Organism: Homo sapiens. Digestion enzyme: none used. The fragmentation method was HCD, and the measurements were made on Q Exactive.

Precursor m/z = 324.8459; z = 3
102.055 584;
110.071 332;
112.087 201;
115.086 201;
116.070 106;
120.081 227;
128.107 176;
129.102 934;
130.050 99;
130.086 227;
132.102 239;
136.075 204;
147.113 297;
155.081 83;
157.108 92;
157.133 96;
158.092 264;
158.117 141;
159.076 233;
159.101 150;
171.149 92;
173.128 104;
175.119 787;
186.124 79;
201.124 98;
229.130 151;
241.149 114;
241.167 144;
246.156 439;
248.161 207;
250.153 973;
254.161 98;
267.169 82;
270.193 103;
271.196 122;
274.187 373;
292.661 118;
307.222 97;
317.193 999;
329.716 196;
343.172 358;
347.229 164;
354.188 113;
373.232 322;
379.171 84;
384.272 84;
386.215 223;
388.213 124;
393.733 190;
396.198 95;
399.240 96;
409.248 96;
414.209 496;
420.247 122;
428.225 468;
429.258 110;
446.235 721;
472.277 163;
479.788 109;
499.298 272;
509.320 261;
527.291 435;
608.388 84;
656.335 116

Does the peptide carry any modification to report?
Modifications to report: none.

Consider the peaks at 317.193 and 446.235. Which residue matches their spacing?
A gap of 129.042 fits glutamate (E), residue mass 129.043.

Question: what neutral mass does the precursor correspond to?
971.516 Da, found by subtracting 1.00728 from the m/z and multiplying the difference by 3.

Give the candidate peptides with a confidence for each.
DARALEAAR, 98%

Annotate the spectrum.
102.055 [Imm-E], 112.087 [Imm-R-NH3], 157.108 [y1-H2O], 158.092 [y1-NH3], 159.076 [a2], 159.101 [y3^2], 175.119 [y1], 229.130 [y2-NH3], 246.156 [y2], 317.193 [y3], 343.172 [b3], 386.215 [a4], 393.733 [y7^2], 396.198 [b4-H2O], 414.209 [b4], 420.247 [y8-H2O^2], 428.225 [y4-H2O], 446.235 [y4], 499.298 [a5], 527.291 [b5], 656.335 [b6]

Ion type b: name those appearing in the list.
b3, b4, b5 and b6.

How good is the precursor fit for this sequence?
The error is +1.1 ppm, given a calculated m/z of 324.8456.

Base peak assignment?
You are looking at y3 at m/z 317.193, which corresponds to the last 3 residues (AAR), charge 1+.